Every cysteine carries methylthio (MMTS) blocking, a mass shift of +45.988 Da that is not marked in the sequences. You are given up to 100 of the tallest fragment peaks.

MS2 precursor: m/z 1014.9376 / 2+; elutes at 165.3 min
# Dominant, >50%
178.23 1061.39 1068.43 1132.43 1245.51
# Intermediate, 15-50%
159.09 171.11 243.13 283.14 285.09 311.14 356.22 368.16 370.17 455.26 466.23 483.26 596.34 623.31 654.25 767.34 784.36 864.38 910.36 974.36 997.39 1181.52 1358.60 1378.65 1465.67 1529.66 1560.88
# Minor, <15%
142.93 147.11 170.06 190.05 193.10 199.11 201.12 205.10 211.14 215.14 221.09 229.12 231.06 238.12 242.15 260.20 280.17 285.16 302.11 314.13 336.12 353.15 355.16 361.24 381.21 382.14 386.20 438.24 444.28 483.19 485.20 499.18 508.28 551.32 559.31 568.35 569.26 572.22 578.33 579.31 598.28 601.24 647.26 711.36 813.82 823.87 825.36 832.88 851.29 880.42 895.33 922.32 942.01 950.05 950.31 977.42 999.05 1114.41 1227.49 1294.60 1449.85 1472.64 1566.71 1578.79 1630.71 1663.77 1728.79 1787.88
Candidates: {"WDPTGNLLASCSDDM[+15.9949]TLK": 0.99}
PTMs: oxidation on M15
Formula: C84H133N21O31S3
Monoisotopic mass: 2027.8638 Da
Mass error: -1.6 ppm
Matched intensity: 56%
Bond coverage: 15 of 17
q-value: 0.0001
Protein: F-box-like/WD repeat-containing protein TBL1XR1 (Tbl1xr1, Q8BHJ5)
Protein positions: 357-374
Species: Mus musculus
Measured neutral mass: 2027.861 Da
Annotation: 147.11: y1, 260.20: y2, 361.24: y3, 508.28: y4, 623.31: y5, 825.36: y7, 974.36: y8, 1061.39: y9, 1132.43: y10, 1245.51: y11, 1358.60: y12, 1472.64: y13, 1529.66: y14, 1630.71: y15, 864.38: y16^2+, 302.11: b2, 784.36: b7, 444.28: y4-CH4SO, 559.31: y5-CH4SO, 910.36: y8-CH4SO, 997.39: y9-CH4SO, 1068.43: y10-CH4SO, 1181.52: y11-CH4SO, 1294.60: y12-CH4SO, 1465.67: y14-CH4SO, 1566.71: y15-CH4SO, 1663.77: y16-CH4SO, 654.25: b6-NH3, 767.34: b7-NH3, 880.42: b8-NH3, 285.16: int GNL, 314.13: int DPT, 370.17: int PTGN, 386.20: int TGNL, 483.26: int PTGNL, 596.34: int PTGNLL, 159.09: imm(W)

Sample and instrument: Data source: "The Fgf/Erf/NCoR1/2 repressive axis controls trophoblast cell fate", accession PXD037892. Species sampled: Mus musculus. Conditions of this sample: strain: TSGFP trophoblast stem cell line; material: trophoblast stem cells; genotype: Tbl1x-3xFlag overexpression; treatment: PD0325901; dose: 3 µM; extract: anti-FLAG co-immunoprecipitation of nuclear extract, on-bead digest; method: Orbitrap Fusion Lumos. The protease used was trypsin. The spectra were recorded with HCD fragmentation.